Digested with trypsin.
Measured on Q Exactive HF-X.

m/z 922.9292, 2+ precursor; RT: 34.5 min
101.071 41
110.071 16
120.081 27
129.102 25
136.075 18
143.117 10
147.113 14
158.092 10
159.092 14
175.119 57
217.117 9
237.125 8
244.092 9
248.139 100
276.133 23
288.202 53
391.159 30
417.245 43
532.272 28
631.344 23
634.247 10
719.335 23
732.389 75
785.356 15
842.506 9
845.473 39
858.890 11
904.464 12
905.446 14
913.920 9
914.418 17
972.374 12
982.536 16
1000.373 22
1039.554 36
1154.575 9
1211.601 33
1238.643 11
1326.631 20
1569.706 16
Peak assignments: 175.119 (y1 +R), 288.202 (y2 +L), 417.245 (y3 +E), 532.272 (y4 +D), 631.344 (y5 +V), 732.389 (y6 +T), 845.473 (y7 +I), 982.536 (y8 +H), 1039.554 (y9 +G), 1154.575 (y10 +D), 1211.601 (y11 +G), 1326.631 (y12 +D), 1569.706 (y14 +DQ), 785.356 (y14 2+), 858.890 (y15 2+ +F), 276.133 (b2 +[Carbamidomethyl]-AF), 391.159 (b3 +D), 634.247 (b5 +QD), 1000.373 (b9), 158.092 (y1-NH3), 719.335 (y13-NH3 2+), 101.071 (a1), 248.139 (a2), 972.374 (a9), 913.920 (precursor-H2O 2+), 914.418 (precursor-NH3 2+), 244.092 (int DQ), 110.071 (immonium H), 120.081 (immonium F)
Proposed peptide: [Carbamidomethyl]-AFDQDGDGHITVDELR, 85%; none of these, 15%
Modified residues: carbamidomethylation on the N-terminus
Calculated mass: 1843.8337 Da
Precursor mass error: +5.5 ppm
Intensity explained: 85%
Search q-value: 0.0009
Neutral mass: 1843.844 Da